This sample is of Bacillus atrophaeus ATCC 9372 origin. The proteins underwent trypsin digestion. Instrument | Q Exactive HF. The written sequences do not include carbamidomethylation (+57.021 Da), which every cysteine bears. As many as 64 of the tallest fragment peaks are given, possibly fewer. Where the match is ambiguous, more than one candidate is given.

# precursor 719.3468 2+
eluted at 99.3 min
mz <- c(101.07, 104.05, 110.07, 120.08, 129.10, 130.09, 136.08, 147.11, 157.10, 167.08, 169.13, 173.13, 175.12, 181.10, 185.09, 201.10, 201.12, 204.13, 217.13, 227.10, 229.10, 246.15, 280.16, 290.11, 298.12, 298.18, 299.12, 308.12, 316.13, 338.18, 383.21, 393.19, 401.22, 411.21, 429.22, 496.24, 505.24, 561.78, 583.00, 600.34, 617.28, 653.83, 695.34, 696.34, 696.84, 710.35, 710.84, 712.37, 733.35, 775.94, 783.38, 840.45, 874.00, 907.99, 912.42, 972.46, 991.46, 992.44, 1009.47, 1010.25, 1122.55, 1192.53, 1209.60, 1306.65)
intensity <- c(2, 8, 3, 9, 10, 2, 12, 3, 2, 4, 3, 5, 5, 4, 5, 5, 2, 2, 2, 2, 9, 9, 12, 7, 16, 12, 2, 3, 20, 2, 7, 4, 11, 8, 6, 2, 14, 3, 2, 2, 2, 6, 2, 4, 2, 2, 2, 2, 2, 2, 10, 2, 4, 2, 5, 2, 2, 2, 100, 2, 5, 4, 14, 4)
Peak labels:
175.12	y(1) +R
393.19	y(3) +MS
696.34	y(6) +GFV
783.38	y(7) +S
912.42	y(8) +E
1009.47	y(9) +P
505.24	y(9)²⁺
1122.55	y(10) +L
561.78	y(10)²⁺
1209.60	y(11) +S
1306.65	y(12) +P
653.83	y(12)²⁺
229.10	b(2) +MP
316.13	b(3) +S
429.22	b(4) +L
991.46	y(9)-H2O
992.44	y(9)-NH3
496.24	y(9)-H2O²⁺
298.12	b(3)-H2O
411.21	b(4)-H2O
201.10	a(2)
401.22	a(4)
710.35	prec-H2O²⁺
710.84	prec-NH3²⁺
157.10	internal PS-CO
167.08	internal PS-H2O
173.13	internal SL-CO
185.09	internal PS
201.12	internal SL
227.10	internal PE
280.16	internal PSL-H2O
298.18	internal PSL
104.05	immonium M
120.08	immonium F
What it could be:
  MPSLPESGFVMSR | 0.99
Mods: none; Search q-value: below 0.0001; Protein match: Fatty acid beta-hydroxylating cytochrome P450 (BATR1942_19655, A0ABN3ZH56); Position in protein: 402-414; Organism: Bacillus atrophaeus